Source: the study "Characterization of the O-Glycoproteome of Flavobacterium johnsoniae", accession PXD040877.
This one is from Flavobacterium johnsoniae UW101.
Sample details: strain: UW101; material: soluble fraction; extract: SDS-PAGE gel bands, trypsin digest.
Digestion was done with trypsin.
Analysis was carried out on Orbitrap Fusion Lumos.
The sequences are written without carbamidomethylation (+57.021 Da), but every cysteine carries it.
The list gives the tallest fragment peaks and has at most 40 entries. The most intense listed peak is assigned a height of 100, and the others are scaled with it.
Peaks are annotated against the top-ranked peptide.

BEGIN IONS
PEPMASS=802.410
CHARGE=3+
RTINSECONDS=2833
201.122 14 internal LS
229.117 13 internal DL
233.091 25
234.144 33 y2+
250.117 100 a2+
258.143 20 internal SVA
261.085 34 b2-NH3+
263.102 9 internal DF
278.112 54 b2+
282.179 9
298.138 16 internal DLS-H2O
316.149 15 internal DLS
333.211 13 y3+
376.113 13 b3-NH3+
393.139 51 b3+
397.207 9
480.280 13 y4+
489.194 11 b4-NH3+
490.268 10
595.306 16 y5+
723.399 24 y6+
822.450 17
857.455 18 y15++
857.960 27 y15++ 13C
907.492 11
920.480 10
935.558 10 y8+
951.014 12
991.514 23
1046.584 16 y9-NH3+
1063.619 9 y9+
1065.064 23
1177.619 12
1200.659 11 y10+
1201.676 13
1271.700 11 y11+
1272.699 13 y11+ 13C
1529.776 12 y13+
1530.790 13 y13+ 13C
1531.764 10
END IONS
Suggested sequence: NYDLSVALEEAHQLVKDFVSK (99%)
Modifications: none
Formula: C108H169N27O35
Calculated monoisotopic mass: 2404.2274 Da
Matched intensity: 76%
From protein: Guanylate kinase (gmk, A5FLY8)
Residues the ladder does not order: N1-Y2, L4-V6, A7-L8, L14-V15, S20-K21